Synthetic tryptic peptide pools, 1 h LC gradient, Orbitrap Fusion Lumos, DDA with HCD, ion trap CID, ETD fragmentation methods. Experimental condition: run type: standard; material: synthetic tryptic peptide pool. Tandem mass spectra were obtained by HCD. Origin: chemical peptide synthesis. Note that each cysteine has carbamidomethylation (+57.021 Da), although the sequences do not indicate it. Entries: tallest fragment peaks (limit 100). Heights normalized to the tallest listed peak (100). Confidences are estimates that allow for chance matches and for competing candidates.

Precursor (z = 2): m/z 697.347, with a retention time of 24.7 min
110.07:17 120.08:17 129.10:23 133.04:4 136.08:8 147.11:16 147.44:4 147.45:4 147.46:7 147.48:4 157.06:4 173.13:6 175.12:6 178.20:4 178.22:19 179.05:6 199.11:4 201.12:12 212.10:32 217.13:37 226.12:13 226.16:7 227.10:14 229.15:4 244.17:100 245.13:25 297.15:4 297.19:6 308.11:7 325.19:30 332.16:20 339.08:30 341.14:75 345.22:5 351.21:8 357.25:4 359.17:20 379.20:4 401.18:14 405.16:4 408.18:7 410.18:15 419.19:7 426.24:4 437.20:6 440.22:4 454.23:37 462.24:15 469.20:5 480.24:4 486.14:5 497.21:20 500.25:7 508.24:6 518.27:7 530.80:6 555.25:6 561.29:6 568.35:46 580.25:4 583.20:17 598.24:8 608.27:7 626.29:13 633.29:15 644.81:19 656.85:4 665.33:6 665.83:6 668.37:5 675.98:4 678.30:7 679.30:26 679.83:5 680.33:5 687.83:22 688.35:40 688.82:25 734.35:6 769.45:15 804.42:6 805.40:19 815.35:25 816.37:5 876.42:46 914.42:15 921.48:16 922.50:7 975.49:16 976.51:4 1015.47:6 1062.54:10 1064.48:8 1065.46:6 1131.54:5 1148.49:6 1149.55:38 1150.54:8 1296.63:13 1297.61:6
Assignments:
147.11	y1
244.17	y2
345.22	y3
633.29	y5
734.35	y6
805.40	y7
876.42	y8
975.49	y9
1062.54	y10
1149.55	y11
1296.63	y12
245.13	b2
332.16	b3
419.19	b4
518.27	b5
1150.54	b11
129.10	y1-H2O
226.16	y2-H2O
359.17	y6-NH3++
1131.54	y11-H2O
401.18	b4-H2O
500.25	b5-H2O
217.13	a2
688.35	precursor-H2O++
688.82	precursor-NH3++
120.08	imm(F)
133.04	imm(C(cam))
Best match: PFSSVAATCQTPK (prob. 0.99)
Modifications: only the fixed ones | Chemical formula: C60H96N16O20S | Monoisotopic mass: 1392.6708 Da | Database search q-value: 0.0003 | Precursor neutral mass: 1392.679 Da | Cleavage: one end was not made by the enzyme